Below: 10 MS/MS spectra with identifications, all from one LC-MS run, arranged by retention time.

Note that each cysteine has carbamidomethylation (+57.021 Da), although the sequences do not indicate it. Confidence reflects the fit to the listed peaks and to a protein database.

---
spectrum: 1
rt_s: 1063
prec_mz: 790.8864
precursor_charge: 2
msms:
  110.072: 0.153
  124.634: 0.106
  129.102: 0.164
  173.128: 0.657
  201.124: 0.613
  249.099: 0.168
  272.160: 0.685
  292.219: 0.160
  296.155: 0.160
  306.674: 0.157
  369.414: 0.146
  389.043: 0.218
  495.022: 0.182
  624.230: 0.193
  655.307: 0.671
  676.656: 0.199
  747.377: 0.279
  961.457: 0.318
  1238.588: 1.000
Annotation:
m/z 173.128: a2
m/z 201.124: b2
m/z 272.160: b3
m/z 655.307: y12^2
m/z 747.377: y6
m/z 961.457: y8
m/z 1238.588: y11
Putative IDs:
- SLAAGGYDVEKNNSR	90%
Formula: C65H105N21O25
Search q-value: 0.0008
Order not fixed by the main ion series: S1-L2, G5-Y7, D8-V9, E10-R15

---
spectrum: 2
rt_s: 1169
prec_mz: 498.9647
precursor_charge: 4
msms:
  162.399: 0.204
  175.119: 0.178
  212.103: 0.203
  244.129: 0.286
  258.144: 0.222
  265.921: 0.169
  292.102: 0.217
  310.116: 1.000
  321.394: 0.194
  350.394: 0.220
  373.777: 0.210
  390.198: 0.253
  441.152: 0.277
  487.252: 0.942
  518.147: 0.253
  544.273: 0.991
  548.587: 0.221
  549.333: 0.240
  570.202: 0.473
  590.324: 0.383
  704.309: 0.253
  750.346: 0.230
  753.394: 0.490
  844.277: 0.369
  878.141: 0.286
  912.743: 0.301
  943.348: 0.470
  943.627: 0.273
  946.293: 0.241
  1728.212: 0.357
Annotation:
m/z 212.103: PN internal
m/z 244.129: y4^2
m/z 258.144: y2-18
m/z 292.102: b3-18
m/z 310.116: b3
m/z 390.198: y3
m/z 441.152: b4
m/z 487.252: y4
m/z 544.273: y5
m/z 570.202: b5
m/z 704.309: y6
m/z 844.277: b7
m/z 943.348: b8
Putative IDs:
- DGHMECNVKFACGPNEK	99%
Formula: C81H125N25O28S3
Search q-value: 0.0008
Order not fixed by the main ion series: D1-H3, C6-N7, K9-A11, N15-K17

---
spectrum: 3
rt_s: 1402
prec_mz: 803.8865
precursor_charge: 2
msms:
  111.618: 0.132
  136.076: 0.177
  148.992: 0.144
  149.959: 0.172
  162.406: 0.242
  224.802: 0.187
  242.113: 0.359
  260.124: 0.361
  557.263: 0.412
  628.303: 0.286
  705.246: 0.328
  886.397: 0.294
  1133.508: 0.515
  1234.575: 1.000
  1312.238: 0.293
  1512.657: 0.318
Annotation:
m/z 242.113: b3-18
m/z 260.124: b3
m/z 557.263: y4
m/z 628.303: y5
m/z 1133.508: y9
m/z 1234.575: y10
Putative IDs:
- TGTITTFEQAHNMR	90%
Formula: C67H107N21O23S
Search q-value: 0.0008
Order not fixed by the main ion series: T1-T3, T6-Q9, H11-R14

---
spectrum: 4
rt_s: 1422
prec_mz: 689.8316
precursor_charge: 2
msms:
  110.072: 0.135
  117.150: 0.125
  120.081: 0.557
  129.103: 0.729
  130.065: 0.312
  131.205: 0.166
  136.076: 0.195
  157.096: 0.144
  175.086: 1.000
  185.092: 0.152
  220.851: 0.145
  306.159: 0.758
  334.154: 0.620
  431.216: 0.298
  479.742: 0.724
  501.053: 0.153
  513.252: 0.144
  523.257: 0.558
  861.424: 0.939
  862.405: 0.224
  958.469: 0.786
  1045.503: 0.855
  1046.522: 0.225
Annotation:
m/z 120.081: F immonium
m/z 129.103: y1-18
m/z 157.096: SP-28 internal
m/z 185.092: SP internal
m/z 306.159: a2
m/z 334.154: b2
m/z 431.216: y7^2
m/z 479.742: y8^2
m/z 523.257: y9^2
m/z 861.424: y7
m/z 958.469: y8
m/z 1045.503: y9
Putative IDs:
- FWSPPSDRCVK	90%
Formula: C62H91N17O17S
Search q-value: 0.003
Order not fixed by the main ion series: F1-W2, P5-K11

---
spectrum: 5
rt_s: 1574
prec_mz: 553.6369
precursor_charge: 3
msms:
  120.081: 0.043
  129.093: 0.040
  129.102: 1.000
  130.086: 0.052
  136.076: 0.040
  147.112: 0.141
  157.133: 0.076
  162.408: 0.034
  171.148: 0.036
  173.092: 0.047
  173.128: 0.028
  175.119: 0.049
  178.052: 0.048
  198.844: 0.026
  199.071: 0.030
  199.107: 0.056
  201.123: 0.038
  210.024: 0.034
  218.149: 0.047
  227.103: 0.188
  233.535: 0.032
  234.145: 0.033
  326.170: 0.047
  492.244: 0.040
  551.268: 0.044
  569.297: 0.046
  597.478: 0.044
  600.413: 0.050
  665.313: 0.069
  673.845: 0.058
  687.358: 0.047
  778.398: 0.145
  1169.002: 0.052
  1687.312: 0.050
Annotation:
m/z 129.102: y1-18
m/z 130.086: y1-17
m/z 147.112: y1
m/z 157.133: a2
m/z 201.123: y2-17
m/z 218.149: y2
m/z 326.170: PEV internal
m/z 551.268: y5
m/z 569.297: PEVDK internal
m/z 665.313: y6
m/z 673.845: y12^2
m/z 778.398: y7
Putative IDs:
- ALKPEVDKLNMMAAK	90%
Formula: C72H127N19O21S2
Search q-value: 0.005
Order not fixed by the main ion series: A1-K3, P4-K8, M11-A13

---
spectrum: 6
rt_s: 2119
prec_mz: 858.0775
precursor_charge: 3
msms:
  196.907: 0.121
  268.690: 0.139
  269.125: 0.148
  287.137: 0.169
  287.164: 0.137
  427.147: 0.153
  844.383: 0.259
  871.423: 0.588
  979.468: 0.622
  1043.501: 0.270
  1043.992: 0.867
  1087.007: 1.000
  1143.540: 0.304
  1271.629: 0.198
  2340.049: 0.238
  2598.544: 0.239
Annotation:
m/z 269.125: b3-18
m/z 287.137: b3
m/z 844.383: y6
m/z 871.423: y14^2
m/z 979.468: y16^2
m/z 1043.501: y17^2
m/z 1087.007: y18^2
m/z 1143.540: y19^2
Putative IDs:
- ASQLSQSEGTVIRQQDTFFNCR	90%
Formula: C107H170N34O38S
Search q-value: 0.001
Order not fixed by the main ion series: A1-Q3, S7-E8, G9-D16, T17-R22

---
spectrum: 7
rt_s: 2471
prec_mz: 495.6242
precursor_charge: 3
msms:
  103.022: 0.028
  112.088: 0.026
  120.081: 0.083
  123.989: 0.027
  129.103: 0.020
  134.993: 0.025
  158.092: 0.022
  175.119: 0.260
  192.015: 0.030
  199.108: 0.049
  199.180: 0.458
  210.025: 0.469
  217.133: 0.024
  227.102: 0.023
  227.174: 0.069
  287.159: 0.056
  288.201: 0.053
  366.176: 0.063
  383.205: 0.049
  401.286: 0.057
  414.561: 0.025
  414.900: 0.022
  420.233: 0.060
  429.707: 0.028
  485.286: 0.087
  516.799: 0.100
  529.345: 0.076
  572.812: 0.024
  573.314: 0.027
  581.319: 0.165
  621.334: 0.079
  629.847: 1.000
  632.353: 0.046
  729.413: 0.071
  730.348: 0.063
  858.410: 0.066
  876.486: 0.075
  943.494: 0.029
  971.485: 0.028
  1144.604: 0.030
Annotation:
m/z 112.088: R-17 immonium
m/z 120.081: F immonium
m/z 158.092: y1-17
m/z 175.119: y1
m/z 199.108: PE-28 internal
m/z 199.180: a2
m/z 227.102: PE internal
m/z 227.174: b2
m/z 288.201: y2
m/z 383.205: PER internal
m/z 401.286: y3
m/z 420.233: y10^3
m/z 516.799: y8^2
m/z 529.345: y4
m/z 572.812: y9-17^2
m/z 573.314: y9-17^2 iso1
m/z 581.319: y9^2
m/z 621.334: y10-17^2
m/z 629.847: y10^2
m/z 729.413: y6
m/z 730.348: PERFAE internal
m/z 876.486: y7
m/z 1144.604: y9-17
Putative IDs:
- LLPERFAEQLIR	99%
Formula: C68H113N19O18
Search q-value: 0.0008
Order not fixed by the main ion series: A7-E8

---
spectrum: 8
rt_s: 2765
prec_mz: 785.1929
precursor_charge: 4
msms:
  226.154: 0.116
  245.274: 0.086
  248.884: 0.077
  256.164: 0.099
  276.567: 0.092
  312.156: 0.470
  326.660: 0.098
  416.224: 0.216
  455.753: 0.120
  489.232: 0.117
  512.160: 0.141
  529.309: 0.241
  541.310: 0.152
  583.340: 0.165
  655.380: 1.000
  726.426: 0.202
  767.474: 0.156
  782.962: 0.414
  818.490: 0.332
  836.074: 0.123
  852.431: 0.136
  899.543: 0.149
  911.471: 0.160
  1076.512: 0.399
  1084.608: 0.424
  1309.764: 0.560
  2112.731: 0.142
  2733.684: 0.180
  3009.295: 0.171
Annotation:
m/z 226.154: PK internal
m/z 256.164: ALA internal
m/z 416.224: y4
m/z 529.309: y5
m/z 655.380: y13^2
m/z 726.426: y15^2
m/z 767.474: b8
m/z 782.962: y16^2
m/z 818.490: y17^2
m/z 899.543: y9
m/z 1084.608: y11
m/z 1309.764: y13
Putative IDs:
- ILKAGGQVMTFDQLALAAPKGQGTVLLSGPR	90%
Formula: C140H237N39O40S
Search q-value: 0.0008
Order not fixed by the main ion series: I1-V8, M9-L14, P19-K20, G21-Q22, G23-L26, S28-R31

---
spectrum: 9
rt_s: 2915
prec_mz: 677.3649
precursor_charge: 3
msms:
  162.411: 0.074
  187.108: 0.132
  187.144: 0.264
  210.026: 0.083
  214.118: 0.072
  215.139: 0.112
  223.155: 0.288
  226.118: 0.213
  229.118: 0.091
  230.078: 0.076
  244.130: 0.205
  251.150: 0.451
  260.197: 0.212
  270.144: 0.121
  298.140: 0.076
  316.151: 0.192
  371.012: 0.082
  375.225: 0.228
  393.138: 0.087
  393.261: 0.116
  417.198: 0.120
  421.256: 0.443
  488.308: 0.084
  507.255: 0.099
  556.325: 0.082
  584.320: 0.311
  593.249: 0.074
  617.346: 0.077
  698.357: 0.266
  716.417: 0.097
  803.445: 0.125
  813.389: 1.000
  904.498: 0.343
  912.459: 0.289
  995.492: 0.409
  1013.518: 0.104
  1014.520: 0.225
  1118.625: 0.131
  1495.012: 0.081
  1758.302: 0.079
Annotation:
m/z 187.108: SV internal
m/z 187.144: TL-28 internal
m/z 215.139: TL internal
m/z 223.155: a2
m/z 229.118: VE internal
m/z 230.078: ND internal
m/z 244.130: DK internal
m/z 251.150: b2
m/z 260.197: y2
m/z 298.140: DVT-18 internal
m/z 316.151: DVT internal
m/z 375.225: y3
m/z 393.138: YND internal
m/z 393.261: a4
m/z 417.198: TSVE internal
m/z 421.256: b4
m/z 488.308: y4
m/z 507.255: b9^2
m/z 556.325: a5
m/z 584.320: b5
m/z 617.346: y5
m/z 698.357: b6
m/z 716.417: y6
m/z 803.445: y7
m/z 813.389: b7
m/z 904.498: y8
m/z 912.459: b8
m/z 995.492: b9-18
m/z 1013.518: b9
m/z 1118.625: y10
Putative IDs:
- HLGIYNDVTLTSVEIDKL	99%
Formula: C91H148N22O30
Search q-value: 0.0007
Order not fixed by the main ion series: H1-L2, G3-I4, K17-L18

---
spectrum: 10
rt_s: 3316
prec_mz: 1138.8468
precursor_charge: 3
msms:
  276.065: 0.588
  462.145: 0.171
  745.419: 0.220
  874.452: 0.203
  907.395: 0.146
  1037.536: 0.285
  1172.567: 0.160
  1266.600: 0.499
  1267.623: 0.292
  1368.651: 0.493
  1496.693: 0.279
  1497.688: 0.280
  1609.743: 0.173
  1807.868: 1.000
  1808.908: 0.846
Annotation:
m/z 276.065: CD internal
m/z 462.145: CDW internal
m/z 745.419: y6
m/z 874.452: y7
m/z 1037.536: y8
m/z 1266.600: y11
m/z 1368.651: y24-17^2
m/z 1496.693: y13
m/z 1497.688: y13 iso1
m/z 1609.743: y14
m/z 1807.868: y16
Putative IDs:
- TVCDWSGWIDSHYPTIETGGDYETIENIR	90%
Formula: C150H216N38O52S
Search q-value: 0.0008
Order not fixed by the main ion series: T1-Y13, P14-T15, E17-T18, G19-D21, T24-R29

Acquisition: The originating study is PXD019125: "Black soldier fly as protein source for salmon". Sample origin: Salmo salar. Conditions of this sample: material: skin mucus; time: 7 weeks of feeding. Proteolysis: trypsin. Instrument: Q Exactive; fragmentation: HCD.